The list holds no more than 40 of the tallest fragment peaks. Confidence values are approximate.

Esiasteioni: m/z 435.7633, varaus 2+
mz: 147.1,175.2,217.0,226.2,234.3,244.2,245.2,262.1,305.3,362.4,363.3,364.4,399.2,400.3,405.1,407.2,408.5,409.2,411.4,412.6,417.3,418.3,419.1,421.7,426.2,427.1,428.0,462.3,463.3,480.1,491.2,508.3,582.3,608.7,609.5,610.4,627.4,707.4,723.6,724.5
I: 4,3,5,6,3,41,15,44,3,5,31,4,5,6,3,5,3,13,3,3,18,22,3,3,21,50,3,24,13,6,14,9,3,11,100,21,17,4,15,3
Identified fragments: 363.3 (y3 +LPK(+6.02)), 462.3 (y4 +V), 609.5 (y5 +F), 305.3 (y5^2), 723.6 (y6 +N), 362.4 (y6^2), 262.1 (b2 +FN), 409.2 (b3 +F), 508.3 (b4 +V), 244.2 (b2-H2O), 234.3 (a2), 427.1 (p-H2O^2), 364.4 (y3 13C), 610.4 (y5 13C), 724.5 (y6 13C)
Interpretation: FNFVLPK(+6.02)
Chance of being right: 95%
Alternative assignments: none found
Elemental formula: C38[13C]6H65N9O9
Mass error: +1.6 ppm
Backbone bonds with an ion: 4 of 6
From protein: Acetolactate synthase catalytic subunit, mitochondrial (ILV2, P07342)
Position in protein: 131-137
Species: Saccharomyces cerevisiae
Precursor neutral mass: 869.512 Da

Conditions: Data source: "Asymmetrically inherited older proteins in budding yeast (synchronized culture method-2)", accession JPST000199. The sample derives from Saccharomyces cerevisiae. Conditions of this sample: run type: fraction series; material: daughter cells; time: one synchronized cell cycle from virgin G1 cells; fraction: 22. The protein sample was treated with trypsin for digestion. Data were collected on LTQ Orbitrap. The fragment scans are low resolution (about ±0.5 m/z).